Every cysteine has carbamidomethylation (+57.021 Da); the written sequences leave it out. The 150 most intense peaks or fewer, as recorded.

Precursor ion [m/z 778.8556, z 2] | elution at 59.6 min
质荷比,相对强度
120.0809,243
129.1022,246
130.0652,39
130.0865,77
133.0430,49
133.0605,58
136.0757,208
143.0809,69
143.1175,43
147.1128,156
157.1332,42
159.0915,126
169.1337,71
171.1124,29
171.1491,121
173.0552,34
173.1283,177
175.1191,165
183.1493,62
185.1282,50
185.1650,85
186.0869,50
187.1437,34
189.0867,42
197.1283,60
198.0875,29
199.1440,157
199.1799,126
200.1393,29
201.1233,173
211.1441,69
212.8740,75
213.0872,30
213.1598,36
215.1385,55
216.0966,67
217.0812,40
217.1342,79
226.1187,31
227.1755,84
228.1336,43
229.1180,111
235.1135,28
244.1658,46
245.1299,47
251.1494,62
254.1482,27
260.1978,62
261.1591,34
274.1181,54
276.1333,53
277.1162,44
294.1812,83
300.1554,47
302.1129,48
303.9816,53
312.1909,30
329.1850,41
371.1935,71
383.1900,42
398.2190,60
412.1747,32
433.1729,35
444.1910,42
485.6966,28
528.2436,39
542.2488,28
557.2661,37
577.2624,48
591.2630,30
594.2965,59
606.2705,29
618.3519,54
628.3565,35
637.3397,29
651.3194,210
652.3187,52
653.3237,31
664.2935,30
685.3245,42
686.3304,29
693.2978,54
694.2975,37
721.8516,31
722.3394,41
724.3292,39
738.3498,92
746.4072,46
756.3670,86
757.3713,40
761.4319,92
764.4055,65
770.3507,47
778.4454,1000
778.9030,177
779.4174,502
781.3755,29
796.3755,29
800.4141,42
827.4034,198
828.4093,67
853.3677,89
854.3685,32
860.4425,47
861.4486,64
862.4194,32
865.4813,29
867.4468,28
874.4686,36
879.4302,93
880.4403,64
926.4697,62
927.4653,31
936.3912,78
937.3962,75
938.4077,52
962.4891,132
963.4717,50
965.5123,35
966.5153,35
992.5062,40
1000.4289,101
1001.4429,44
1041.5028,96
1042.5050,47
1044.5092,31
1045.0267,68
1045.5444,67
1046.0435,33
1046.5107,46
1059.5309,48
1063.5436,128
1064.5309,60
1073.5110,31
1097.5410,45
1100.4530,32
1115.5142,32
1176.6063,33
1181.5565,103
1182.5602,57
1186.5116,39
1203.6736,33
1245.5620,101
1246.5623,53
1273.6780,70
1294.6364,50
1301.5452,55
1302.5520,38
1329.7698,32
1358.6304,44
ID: AAIDWFDGKEFSGN
Certainty: fairly high
Modified residues: none; Calculated mass: 1555.6943 Da; Error: +1.5 ppm; Share of listed intensity explained: 11%; Bond coverage: 8 of 13; Source protein: RNA-binding protein FUS (FUS, P35637); Organism: Homo sapiens; Precursor neutral mass: 1555.697 Da; Order taken from the database: G8-F11, S12-G13
Peaks accounted for: 120.08 (immonium F), 133.06 (y1), 143.08 (b2), 159.09 (immonium W), 173.06 (y2-NH3), 277.12 (y3), 371.19 (b4), 557.27 (b5), 664.29 (y6-NH3), 738.35 (y7), 770.35 (prec-NH3++), 853.37 (y8), 854.37 (y8 iso1), 1000.43 (y9), 1115.51 (b10-H2O), 1186.51 (y10), 1301.55 (y11), 1302.55 (y11 iso1)

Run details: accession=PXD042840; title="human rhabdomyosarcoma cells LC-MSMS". The sample derives from Homo sapiens. Experimental condition: strain: RD cell line; EV-A71 strain H; material: cells; medium: DMEM with 2% FBS; treatment: EV-A71 infection + vehicle (PBS); dose: MOI 0.01; time: 24 h. Peptides were generated by digestion with trypsin. Instrument and fragmentation method: Q Exactive HF, HCD.